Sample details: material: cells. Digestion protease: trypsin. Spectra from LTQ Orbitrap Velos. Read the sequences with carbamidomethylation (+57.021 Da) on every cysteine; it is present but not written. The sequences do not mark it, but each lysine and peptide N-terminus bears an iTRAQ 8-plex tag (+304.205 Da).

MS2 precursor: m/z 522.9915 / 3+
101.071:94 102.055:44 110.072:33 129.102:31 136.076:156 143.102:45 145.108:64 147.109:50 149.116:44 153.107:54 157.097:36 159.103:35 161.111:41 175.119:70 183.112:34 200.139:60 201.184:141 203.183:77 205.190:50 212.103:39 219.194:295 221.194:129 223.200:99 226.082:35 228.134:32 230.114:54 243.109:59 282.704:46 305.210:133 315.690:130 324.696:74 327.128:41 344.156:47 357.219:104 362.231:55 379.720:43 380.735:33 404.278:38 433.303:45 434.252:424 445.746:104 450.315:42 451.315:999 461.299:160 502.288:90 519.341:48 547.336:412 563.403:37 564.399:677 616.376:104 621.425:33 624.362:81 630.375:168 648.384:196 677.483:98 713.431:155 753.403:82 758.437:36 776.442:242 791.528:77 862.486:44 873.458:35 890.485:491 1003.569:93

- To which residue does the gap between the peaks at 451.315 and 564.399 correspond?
  That is a gap of 113.084, so it matches leucine or isoleucine (L/I) (residue mass 113.084).

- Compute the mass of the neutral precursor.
  M = (m/z − 1.00728) × 3 = 1565.953 Da.

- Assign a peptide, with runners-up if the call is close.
  EITQNLLK
Reliability: very strong
Alternative assignments: nothing close

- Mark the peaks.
  immonium Q (101.071), immonium E (102.055), internal-NL-CO (200.139), internal-TQ-H2O (212.103), internal-NL (228.134), internal-TQ (230.114), internal-QN (243.109), y2++ (282.704), tag ion (305.210), internal-TQN (344.156), y1-H2O (433.303), b1 (434.252), y1 (451.315), a2 (519.341), b2 (547.336), y2 (564.399), b3-H2O (630.375), b3 (648.384), y3 (677.483), b4-H2O (758.437), b4 (776.442), y4 (791.528), a5 (862.486), b5-NH3 (873.458), b5 (890.485), b6 (1003.569)

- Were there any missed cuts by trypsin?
  None.

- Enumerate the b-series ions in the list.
  b1, b2, b3, b4, b5 and b6.

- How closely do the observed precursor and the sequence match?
  Calculation gives m/z 522.9940, hence an error of -4.8 ppm.

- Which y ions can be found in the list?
  y1, y2, y3 and y4.